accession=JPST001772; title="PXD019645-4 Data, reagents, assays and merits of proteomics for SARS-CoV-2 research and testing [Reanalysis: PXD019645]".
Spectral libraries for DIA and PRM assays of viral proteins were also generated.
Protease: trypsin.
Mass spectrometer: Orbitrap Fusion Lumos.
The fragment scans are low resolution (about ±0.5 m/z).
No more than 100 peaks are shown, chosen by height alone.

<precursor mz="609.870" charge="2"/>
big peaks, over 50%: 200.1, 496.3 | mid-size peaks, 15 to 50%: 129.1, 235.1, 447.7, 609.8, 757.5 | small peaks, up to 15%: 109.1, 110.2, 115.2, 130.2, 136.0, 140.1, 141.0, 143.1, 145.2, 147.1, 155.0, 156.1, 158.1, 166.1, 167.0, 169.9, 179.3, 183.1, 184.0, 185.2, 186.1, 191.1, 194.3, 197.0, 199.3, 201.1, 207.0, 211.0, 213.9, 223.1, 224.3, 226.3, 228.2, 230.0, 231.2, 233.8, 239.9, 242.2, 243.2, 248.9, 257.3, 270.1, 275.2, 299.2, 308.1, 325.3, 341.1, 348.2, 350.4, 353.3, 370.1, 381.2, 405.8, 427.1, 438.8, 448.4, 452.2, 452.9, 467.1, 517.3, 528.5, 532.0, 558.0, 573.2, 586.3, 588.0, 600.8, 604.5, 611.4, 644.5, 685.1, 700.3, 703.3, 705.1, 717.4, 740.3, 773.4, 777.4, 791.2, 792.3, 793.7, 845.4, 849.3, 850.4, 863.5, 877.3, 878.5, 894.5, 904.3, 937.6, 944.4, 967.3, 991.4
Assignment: NIPHLAANLKK, 0.99
Calculated monoisotopic mass: 1217.7244 Da | Share of listed intensity explained: 44% | Bonds covered: 7 of 10 | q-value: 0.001 | Observed mass: 1217.725 Da | Order taken from the database: N1-I2, N8-L9
Interpreted peaks:
147.1	y1+
275.2	y2+
644.5	y6+
757.5	y7+
894.5	y8+
447.7	y8++
496.3	y9++
228.2	b2+
325.3	b3+
717.4	b7+
944.4	b9+
129.1	y1-H2O+
211.0	b2-NH3+
308.1	b3-NH3+
700.3	b7-NH3+
200.1	a2+
110.2	immonium H